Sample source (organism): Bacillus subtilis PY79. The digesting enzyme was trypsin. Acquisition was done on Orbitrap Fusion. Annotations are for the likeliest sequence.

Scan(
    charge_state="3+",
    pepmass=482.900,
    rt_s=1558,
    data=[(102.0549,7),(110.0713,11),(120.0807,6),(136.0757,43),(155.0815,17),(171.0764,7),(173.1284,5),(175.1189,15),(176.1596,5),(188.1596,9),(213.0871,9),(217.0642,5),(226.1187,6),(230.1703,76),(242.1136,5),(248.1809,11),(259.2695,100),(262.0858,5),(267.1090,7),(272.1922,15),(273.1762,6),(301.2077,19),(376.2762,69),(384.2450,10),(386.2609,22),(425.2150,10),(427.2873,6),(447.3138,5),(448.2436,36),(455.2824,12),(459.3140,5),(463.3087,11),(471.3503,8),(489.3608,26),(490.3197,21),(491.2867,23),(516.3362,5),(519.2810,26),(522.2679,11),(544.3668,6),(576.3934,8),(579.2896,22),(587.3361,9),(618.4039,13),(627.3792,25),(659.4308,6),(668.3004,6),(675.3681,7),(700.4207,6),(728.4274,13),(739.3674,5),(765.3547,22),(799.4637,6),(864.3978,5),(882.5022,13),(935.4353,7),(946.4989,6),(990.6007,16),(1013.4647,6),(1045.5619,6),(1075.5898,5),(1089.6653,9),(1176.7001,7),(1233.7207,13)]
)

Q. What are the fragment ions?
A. [(102.0549, "E immonium"), (136.0757, "Y immonium"), (175.1189, "y1"), (230.1703, "cleaved tag"), (242.1136, "int(GPS)"), (301.2077, "b1"), (384.2450, "b2-CH4SO"), (425.2150, "y3"), (448.2436, "b2"), (455.2824, "b3-CH4SO"), (491.2867, "a3"), (519.2810, "b3"), (522.2679, "y4"), (579.2896, "y5"), (675.3681, "b5-CH4SO"), (739.3674, "b5"), (765.3547, "y7")]

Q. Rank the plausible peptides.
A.
1) [+229.1629]-AM[+15.9949]AYGEGPSYR - 99%

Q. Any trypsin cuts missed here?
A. Count: 0.

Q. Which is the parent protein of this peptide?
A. 2,3-bisphosphoglycerate-independent phosphoglycerate mutase (gpmI, P39773), residues 204 to 214.

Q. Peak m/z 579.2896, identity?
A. m/z 579.2896 is y5: the last 5 residues (GPSYR), charge 1+.